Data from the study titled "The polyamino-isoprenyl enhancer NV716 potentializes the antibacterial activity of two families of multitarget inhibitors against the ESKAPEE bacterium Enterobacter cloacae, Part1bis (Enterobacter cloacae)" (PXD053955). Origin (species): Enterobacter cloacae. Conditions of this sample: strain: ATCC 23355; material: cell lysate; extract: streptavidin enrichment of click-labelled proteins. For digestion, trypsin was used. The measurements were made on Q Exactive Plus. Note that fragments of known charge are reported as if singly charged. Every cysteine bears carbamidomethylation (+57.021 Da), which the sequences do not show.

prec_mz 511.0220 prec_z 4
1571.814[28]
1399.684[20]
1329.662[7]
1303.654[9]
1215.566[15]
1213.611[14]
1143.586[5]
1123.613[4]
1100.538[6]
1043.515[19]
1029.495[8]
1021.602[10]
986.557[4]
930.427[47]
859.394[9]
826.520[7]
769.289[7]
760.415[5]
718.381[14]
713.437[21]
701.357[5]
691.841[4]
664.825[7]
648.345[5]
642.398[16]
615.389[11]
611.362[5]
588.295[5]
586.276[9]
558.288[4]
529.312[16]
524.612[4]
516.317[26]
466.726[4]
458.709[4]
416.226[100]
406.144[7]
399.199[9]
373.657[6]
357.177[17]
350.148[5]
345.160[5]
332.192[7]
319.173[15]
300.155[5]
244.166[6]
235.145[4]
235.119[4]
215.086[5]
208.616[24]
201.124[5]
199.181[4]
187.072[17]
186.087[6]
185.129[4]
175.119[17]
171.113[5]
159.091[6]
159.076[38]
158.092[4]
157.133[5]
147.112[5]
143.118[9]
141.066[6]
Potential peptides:
#1 DALGIPHDVHCLALLPGSR | firm, 99%
Precursor error: +0.7 ppm; Intensity explained: 59%; Bond coverage: 13 of 18; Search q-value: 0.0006; Species: Enterobacter cloacae; Observed mass: 2040.059 Da; Residues the ladder does not order: D1-A2, P6-V9, G17-S18
Peak annotations: 143.118 is LG-CO internal | 157.133 is AL-CO internal | 158.092 is y1-NH3 | 159.076 is a2 | 171.113 is LG internal | 175.119 is y1 | 185.129 is AL internal | 187.072 is b2 | 208.616 is y4^2 | 235.119 is PH internal | 300.155 is b3 | 319.173 is y3 | 345.160 is CLA internal | 350.148 is PHD internal | 357.177 is b4 | 399.199 is y4-NH3 | 416.226 is y4 | 524.612 is y14^3 | 529.312 is y5 | 586.276 is PHDVH internal | 642.398 is y6 | 664.825 is b12^2 | 713.437 is y7 | 826.520 is y8 | 986.557 is y9 | 1123.613 is y10 | 1215.566 is b11 | 1399.684 is b13 | 1571.814 is y14